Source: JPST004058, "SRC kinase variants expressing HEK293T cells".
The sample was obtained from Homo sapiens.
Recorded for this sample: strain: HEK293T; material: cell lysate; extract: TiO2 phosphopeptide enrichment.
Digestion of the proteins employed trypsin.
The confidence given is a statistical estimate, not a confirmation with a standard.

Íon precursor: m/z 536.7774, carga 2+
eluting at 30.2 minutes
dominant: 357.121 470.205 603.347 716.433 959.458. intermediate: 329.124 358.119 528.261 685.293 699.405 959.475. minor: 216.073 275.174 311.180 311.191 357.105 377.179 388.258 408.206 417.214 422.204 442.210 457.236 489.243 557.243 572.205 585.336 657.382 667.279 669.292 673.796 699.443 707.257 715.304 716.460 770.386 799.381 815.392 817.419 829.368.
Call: LY[Phospho]ISQLQK - almost certain, 99%
PTMs: phosphorylation on Y2
Molecular formula: C46H78N11O16P
Theoretical neutral mass: 1071.5366 Da
Precursor mass error: +3.4 ppm
Share of listed intensity explained: 72%
Bond coverage: 6 of 7
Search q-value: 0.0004
Protein: Breast cancer metastasis-suppressor 1-like protein (BRMS1L, Q5PSV4)
Observed mass: 1071.540 Da
Order not fixed by the main ion series: Q7-K8
Annotation: y2 275.174; a2 329.124; b2 357.121; y3 388.258; a3 442.210; b3 470.205; prec-NH3++ 528.261; b4 557.243; y5-H2O 585.336; y5 603.347; b5-H2O 667.279; b5 685.293; y6-NH3 699.405; y6 716.433; y7 959.458